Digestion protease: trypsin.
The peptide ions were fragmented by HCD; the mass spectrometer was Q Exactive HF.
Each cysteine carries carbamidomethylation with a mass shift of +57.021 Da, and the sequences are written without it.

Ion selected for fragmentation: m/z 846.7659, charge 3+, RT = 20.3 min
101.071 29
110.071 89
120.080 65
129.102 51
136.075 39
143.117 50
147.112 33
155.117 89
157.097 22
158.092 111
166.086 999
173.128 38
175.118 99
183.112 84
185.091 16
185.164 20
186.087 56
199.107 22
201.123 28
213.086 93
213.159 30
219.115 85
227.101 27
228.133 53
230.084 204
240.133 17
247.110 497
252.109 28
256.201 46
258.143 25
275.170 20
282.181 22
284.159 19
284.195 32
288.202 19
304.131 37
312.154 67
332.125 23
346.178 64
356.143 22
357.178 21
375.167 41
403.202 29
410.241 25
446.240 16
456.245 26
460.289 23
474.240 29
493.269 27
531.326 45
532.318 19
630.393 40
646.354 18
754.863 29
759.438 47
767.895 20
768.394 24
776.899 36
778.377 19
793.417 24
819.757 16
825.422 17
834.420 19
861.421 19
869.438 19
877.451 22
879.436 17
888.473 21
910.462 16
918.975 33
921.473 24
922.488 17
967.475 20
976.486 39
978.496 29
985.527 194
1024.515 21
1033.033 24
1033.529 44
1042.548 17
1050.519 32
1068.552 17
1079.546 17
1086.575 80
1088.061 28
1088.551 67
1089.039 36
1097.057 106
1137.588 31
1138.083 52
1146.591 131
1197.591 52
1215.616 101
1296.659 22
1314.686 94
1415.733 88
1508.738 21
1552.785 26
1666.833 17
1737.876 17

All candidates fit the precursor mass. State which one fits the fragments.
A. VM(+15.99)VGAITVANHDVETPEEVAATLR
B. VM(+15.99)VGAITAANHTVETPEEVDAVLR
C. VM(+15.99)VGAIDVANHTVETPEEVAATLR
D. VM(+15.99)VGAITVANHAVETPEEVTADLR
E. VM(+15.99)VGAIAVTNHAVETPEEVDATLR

Choice C, VM(+15.99)VGAIDVANHTVETPEEVAATLR. The b and y ions that match come to 21 for A, 13 for B, 28 for C, 11 for D and 12 for E.

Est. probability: 99%
Peaks accounted for:
- 247.11: b2
- 985.53: y9
- 1146.59: y22++
- 158.09: y1-NH3
- 1097.06: y21++
- 1215.62: y11
- 175.12: y1
- 1314.69: y12
- 110.07: imm. H
- 1415.73: y13
- 219.12: a2
- 183.11: b2-CH4SO
- 1086.58: y10
- 1088.55: y21-NH3++
- 346.18: b3
- 186.09: internal AN
- 228.13: internal VGA
- 1138.08: y22-NH3++
- 129.10: internal VG-CO
- 759.44: y7
- 531.33: y5
- 1033.53: y19++ 13C
- 375.17: internal M(+15.99)VGA
- 630.39: y6
- 976.49: y18++
- 173.13: internal TV-CO
- 304.13: internal M(+15.99)VG
- 776.90: y14++
- 918.98: y17++
- 1137.59: y22-H2O++
- 474.24: b5
- 403.20: b4
- 1088.06: y21-H2O++
- 252.11: internal NH
- 201.12: internal TV
- 493.27: y9++
- 227.10: internal PE
- 1552.79: y14
- 410.24: b5-CH4SO
- 1033.03: y19++
- 768.39: y14-H2O++ 13C
- 460.29: y4
- 282.18: b3-CH4SO
- 199.11: internal TP
- 157.10: internal VG
- 356.14: internal PEE
- 1024.52: y19-NH3++
- 888.47: y8
- 357.18: internal GAID
- 767.90: y14-H2O++
- 967.48: y18-H2O++
- 869.44: y16++
- 288.20: y2
- 1666.83: y15
- 1068.55: y20++
- 1737.88: y16
- 910.46: y17-NH3++
- 446.24: a5